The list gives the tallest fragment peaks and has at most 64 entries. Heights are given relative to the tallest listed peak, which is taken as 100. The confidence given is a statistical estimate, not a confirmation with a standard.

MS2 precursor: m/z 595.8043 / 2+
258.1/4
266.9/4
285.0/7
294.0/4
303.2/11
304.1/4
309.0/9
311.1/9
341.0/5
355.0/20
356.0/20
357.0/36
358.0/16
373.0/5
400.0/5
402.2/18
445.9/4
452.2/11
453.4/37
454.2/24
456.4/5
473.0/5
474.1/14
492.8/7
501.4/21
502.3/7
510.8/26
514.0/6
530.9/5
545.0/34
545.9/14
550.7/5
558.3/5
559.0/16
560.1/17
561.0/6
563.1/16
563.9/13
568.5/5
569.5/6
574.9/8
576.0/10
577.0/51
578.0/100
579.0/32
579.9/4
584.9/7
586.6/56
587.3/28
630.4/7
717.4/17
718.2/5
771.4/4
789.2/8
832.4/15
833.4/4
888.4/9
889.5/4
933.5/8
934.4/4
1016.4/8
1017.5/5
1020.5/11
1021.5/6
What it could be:
* GLSTDSEVVQR (0.99)
Molecular formula: C48H83N15O20
Theoretical neutral mass: 1189.5939 Da
Precursor error: +0.1 ppm
Explained intensity: 30%
Specificity: one end was not made by the enzyme
Annotated peaks:
258.1/4 (b3)
266.9/4 (?)
285.0/7 (?)
294.0/4 (?)
303.2/11 (y2)
304.1/4 (?)
309.0/9 (?)
311.1/9 (?)
341.0/5 (b4-H2O)
355.0/20 (?)
356.0/20 (?)
357.0/36 (?)
358.0/16 (?)
373.0/5 (?)
400.0/5 (?)
402.2/18 (y3)
445.9/4 (?)
452.2/11 (?)
453.4/37 (?)
454.2/24 (?)
456.4/5 (?)
473.0/5 (?)
474.1/14 (b5)
492.8/7 (?)
501.4/21 (y4)
502.3/7 (y4 iso1)
510.8/26 (y9++)
514.0/6 (?)
530.9/5 (?)
545.0/34 (?)
545.9/14 (?)
550.7/5 (?)
558.3/5 (?)
559.0/16 (?)
560.1/17 (?)
561.0/6 (?)
563.1/16 (?)
563.9/13 (?)
568.5/5 (?)
569.5/6 (?)
574.9/8 (?)
576.0/10 (?)
577.0/51 (?)
578.0/100 (?)
579.0/32 (?)
579.9/4 (?)
584.9/7 (?)
586.6/56 (p-H2O++)
587.3/28 (?)
630.4/7 (y5)
717.4/17 (y6)
718.2/5 (?)
771.4/4 (b8-H2O)
789.2/8 (b8)
832.4/15 (y7)
833.4/4 (y7 iso1)
888.4/9 (b9)
889.5/4 (b9 iso1)
933.5/8 (y8)
934.4/4 (y8 iso1)
1016.4/8 (b10)
1017.5/5 (b10 iso1)
1020.5/11 (y9)
1021.5/6 (y9 iso1)

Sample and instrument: Digested with trypsin. Fragmentation: CID. Fragment tolerance: 0.5 m/z.